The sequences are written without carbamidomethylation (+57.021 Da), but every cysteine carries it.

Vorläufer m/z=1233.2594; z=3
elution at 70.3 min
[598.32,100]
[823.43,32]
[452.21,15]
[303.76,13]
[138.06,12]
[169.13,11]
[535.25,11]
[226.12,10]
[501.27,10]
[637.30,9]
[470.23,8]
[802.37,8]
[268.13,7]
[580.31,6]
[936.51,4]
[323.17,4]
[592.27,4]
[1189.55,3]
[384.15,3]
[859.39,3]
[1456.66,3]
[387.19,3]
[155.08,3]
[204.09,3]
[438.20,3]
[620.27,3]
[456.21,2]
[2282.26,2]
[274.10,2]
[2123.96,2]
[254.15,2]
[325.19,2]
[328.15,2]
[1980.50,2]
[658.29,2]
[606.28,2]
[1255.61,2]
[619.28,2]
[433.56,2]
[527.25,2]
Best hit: TGDAGPVGPP[+15.9949]GPP[+15.9949]GP[+15.9949]PGP[+15.9949]PGPPSGGFDFSFLPQPPQEK
Match probability: 10%
Also possible: TGDAGPVGP[+15.9949]P[+15.9949]GPPGPP[+15.9949]GP[+15.9949]PGPPSGGFDFSFLPQPPQEK (confidence 10%); TGDAGPVGP[+15.9949]P[+15.9949]GPPGP[+15.9949]PGPP[+15.9949]GPPSGGFDFSFLPQPPQEK (confidence 10%)
The site of the modification is ambiguous.
Annotated peaks (best match): 598.32 = y5, 823.43 = y7, 452.21 = internal PPQE, 535.25 = internal PP[+15.9949]GPP[+15.9949]G, 226.12 = internal PQ, 501.27 = y4, 637.30 = b8-H2O, 268.13 = internal GPP[+15.9949], 580.31 = y5-H2O, 936.51 = y8, 323.17 = internal PQP, 1189.55 = b14, 384.15 = b5-H2O, 1456.66 = b17, 387.19 = y3-NH3, 155.08 = internal GP, 438.20 = internal P[+15.9949]GPP[+15.9949]G, 274.10 = b3, 254.15 = internal GPV, 325.19 = internal AGPV

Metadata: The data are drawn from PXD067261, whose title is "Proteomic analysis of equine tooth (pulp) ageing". This one is from Equus caballus. Sample details: material: dental pulp of cheek tooth; extract: guanidine hydrochloride extract. Protease for the digest: trypsin. MS/MS acquired on Q Exactive HF.